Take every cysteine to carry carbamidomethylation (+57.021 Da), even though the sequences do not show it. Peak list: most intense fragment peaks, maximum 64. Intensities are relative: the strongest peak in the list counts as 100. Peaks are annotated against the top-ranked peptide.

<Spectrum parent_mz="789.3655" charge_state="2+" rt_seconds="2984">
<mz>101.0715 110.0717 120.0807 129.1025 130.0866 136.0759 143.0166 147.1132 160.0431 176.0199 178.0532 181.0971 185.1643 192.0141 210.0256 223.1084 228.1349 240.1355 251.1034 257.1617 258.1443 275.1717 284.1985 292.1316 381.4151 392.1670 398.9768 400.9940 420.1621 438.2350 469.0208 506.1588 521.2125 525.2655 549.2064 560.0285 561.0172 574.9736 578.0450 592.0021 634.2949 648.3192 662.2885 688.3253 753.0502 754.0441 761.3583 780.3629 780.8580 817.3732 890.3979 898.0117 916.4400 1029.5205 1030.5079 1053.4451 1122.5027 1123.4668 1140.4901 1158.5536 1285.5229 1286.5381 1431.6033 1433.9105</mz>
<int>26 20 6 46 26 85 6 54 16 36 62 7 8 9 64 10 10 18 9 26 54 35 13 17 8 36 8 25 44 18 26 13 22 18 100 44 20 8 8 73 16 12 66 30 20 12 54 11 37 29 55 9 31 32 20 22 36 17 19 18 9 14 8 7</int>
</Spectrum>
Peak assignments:
y1	147.1132
y2	275.1717
y3	438.2350
y4	525.2655
y5	688.3253
y6	817.3732
y7	916.4400
y8	1029.5205
y9	1158.5536
y10^2	648.3192
b4	420.1621
b5	549.2064
b6	662.2885
b7	761.3583
b8	890.3979
b9	1053.4451
b10	1140.4901
b12	1431.6033
y1-18	129.1025
y1-17	130.0866
y2-18	257.1617
y2-17	258.1443
b10-18	1122.5027
b10-17	1123.4668
b11-17	1286.5381
a4	392.1670
a5	521.2125
a6	634.2949
precursor-18^2	780.3629
precursor-17^2	780.8580
internal YS-28	223.1084
internal YS	251.1034
internal YQ	292.1316
Q immonium	101.0715
H immonium	110.0717
Y immonium	136.0759
Candidate: [Gln->pyro-Glu]-QGNHEIVEYSYQK - very high
Modifications: cyclisation to pyroglutamate on the N-terminus | Elemental formula: C70H100N18O24 | Precursor mass error: +0.4 ppm | Intensity explained: 67% | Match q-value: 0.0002 | Neutral mass: 1576.716 Da

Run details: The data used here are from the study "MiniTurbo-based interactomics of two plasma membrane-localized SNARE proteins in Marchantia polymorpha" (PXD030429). Origin (species): Marchantia polymorpha. Streptavidin or Myc-Trap pulldown, on-bead trypsin digestion, stage-tip desalting; nanoLC C18 (EASY-nLC) coupled to Q Exactive (Plus), DDA Top10/Top15 HCD. Protease used: trypsin. MS instrument: Q Exactive | fragmentation: HCD.